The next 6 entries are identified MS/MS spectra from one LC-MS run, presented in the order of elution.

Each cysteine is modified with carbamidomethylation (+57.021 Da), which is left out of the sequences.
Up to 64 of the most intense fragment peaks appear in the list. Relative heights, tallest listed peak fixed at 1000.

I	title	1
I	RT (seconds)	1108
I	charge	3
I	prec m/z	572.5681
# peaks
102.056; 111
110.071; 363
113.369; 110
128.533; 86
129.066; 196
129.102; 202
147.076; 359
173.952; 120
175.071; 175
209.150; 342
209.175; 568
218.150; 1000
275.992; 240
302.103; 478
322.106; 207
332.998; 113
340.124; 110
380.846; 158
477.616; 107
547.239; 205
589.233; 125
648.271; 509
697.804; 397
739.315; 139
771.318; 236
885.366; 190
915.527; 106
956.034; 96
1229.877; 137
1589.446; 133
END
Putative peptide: SSM[+15.9949]VSDHANEDHGDAK - 90%
Chemical formula: C66H102N22O30S; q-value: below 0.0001; Protein: (thale cress) hypothetical protein (At3g04470, A0A384KM82); Species: Arabidopsis thaliana
Interpreted peaks: 102.056: imm E; 110.071: imm H; 129.102: y1-H2O; 147.076: a2; 175.071: b2; 218.150: y2; 322.106: b3; 340.124: internal SDH; 547.239: y10++; 648.271: y12++; 697.804: y13++; 771.318: y7; 885.366: y8

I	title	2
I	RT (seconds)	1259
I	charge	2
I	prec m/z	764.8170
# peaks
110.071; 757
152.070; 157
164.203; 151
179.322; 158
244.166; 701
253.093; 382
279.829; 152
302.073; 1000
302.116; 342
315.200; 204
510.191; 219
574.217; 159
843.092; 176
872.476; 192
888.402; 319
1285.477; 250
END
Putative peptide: HDEQMAGSGEGDAPK - 90%
Chemical formula: C60H93N19O26S; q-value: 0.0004
Interpreted peaks: 110.071: imm H; 244.166: y2; 253.093: b2; 315.200: y3; 510.191: b4; 888.402: y10; 1285.477: b13

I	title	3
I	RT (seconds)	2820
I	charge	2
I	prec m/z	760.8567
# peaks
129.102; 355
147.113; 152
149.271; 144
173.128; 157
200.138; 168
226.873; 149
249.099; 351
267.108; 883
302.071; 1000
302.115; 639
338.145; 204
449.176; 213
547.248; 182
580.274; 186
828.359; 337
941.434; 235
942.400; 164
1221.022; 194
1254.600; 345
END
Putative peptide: EHAELLM[+15.9949]EYQNK - 90%
Chemical formula: C65H101N17O23S; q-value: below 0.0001
Interpreted peaks: 129.102: y1-H2O; 147.113: y1; 249.099: b2-H2O; 267.108: b2; 338.145: b3; 449.176: b4-H2O; 580.274: b5; 828.359: y6; 941.434: y7; 1254.600: y10

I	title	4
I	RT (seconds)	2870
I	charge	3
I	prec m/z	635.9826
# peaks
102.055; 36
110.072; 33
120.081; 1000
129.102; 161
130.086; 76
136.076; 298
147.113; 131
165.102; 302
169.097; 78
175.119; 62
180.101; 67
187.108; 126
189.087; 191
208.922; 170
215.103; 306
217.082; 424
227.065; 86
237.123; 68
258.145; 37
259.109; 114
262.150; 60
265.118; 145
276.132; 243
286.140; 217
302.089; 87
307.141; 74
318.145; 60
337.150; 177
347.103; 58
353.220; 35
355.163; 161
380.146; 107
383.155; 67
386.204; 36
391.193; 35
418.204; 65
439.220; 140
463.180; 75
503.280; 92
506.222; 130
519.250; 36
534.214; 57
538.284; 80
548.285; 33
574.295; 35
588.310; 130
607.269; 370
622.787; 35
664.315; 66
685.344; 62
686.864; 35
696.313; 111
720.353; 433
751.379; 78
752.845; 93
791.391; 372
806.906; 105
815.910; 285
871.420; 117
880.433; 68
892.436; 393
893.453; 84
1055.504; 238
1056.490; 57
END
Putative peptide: FQEENLDHNKIVYEK - 99%
Chemical formula: C85H128N22O28; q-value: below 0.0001
Interpreted peaks: 102.055: imm E; 110.072: imm H; 120.081: imm F; 129.102: y1-H2O; 130.086: y1-NH3; 136.076: imm Y; 147.113: y1; 258.145: y2-H2O; 259.109: b2-NH3; 276.132: b2; 439.220: y3; 506.222: a4; 534.214: b4; 538.284: y4; 686.864: y11++; 751.379: y12++; 806.906: b13-H2O++; 815.910: b13++; 871.420: b14-H2O++; 880.433: b14++

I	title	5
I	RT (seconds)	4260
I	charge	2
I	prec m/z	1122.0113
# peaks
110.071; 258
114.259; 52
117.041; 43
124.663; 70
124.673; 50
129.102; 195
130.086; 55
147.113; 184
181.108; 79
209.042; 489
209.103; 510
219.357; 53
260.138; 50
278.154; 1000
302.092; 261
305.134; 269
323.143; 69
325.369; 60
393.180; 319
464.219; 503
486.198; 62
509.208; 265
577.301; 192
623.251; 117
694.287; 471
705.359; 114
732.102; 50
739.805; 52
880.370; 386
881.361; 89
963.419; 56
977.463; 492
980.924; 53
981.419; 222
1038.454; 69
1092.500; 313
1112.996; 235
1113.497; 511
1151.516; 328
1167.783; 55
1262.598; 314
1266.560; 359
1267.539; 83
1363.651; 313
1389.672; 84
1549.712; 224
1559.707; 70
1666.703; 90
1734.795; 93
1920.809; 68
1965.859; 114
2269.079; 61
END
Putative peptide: HANGENAWTGIDGNTGAIADMK - 99%
Chemical formula: C93H143N29O34S; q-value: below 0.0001
Interpreted peaks: 110.071: imm H; 129.102: y1-H2O; 130.086: y1-NH3; 147.113: y1; 181.108: a2; 209.103: b2; 278.154: y2; 305.134: b3-H2O; 323.143: b3; 393.180: y3; 464.219: y4; 509.208: b5; 577.301: y5; 623.251: b6; 694.287: b7; 705.359: y7; 880.370: b8; 963.419: b9-H2O; 977.463: y10; 981.419: b9; 1038.454: b10; 1092.500: y11; 1112.996: precursor-H2O++; 1113.497: precursor-NH3++; 1151.516: b11; 1262.598: y13; 1266.560: b12; 1363.651: y14; 1549.712: y15; 1666.703: b17; 1734.795: y17; 1965.859: b20

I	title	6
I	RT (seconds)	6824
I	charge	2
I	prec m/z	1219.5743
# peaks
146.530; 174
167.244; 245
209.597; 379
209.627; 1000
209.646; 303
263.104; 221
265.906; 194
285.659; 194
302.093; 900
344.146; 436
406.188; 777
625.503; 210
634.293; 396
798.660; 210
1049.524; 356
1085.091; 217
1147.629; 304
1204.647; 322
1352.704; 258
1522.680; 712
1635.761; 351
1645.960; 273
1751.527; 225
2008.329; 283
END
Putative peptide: DIDSTTGLLDNCICLIDIACR - 90%
Chemical formula: C99H168N28O37S3; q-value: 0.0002
Interpreted peaks: 344.146: b3; 406.188: y3; 634.293: y5; 1522.680: y12; 1635.761: y13

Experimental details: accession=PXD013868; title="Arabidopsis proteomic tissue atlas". The biological material was derived from Arabidopsis thaliana. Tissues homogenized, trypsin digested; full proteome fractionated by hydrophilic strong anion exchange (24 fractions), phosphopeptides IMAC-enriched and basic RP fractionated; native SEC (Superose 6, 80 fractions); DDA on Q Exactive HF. Sample details: strain: Columbia-0; genotype: wild type. Proteins were digested with trypsin. Instrument and fragmentation method: Q Exactive HF, HCD.